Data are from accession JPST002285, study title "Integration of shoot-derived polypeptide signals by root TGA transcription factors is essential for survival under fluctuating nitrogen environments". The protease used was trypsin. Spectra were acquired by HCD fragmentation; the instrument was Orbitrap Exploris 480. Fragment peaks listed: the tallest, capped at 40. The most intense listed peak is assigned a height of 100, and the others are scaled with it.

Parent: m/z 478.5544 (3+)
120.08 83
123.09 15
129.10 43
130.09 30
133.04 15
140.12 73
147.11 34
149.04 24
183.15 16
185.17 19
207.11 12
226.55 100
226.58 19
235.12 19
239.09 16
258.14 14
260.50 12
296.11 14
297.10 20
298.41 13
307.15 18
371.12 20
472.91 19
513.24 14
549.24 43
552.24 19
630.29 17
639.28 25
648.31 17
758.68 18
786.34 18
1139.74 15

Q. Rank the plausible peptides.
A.
* HPGQEVFSGSTC(cam)K | almost certain

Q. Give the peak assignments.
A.
mz,ion
120.08,immonium F
129.10,y_1-H2O
130.09,y_1-NH3
133.04,immonium C(cam)
147.11,y_1
235.12,b_2
307.15,y_2
549.24,b_5
552.24,y_5
630.29,b_6-H2O
639.28,y_6
648.31,b_6
786.34,y_7

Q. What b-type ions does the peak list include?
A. b2, b5 and b6.

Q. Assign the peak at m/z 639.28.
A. Assignment for m/z 639.28: y_6, i.e. the last 6 residues (SGSTCK), charge 1+.

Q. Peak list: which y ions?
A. y1, y2, y5, y6 and y7.

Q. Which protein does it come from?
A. ATPase 2, plasma membrane-type (AHA2, P19456), residues 191 to 203 (not unique: other genes encoding it, 4).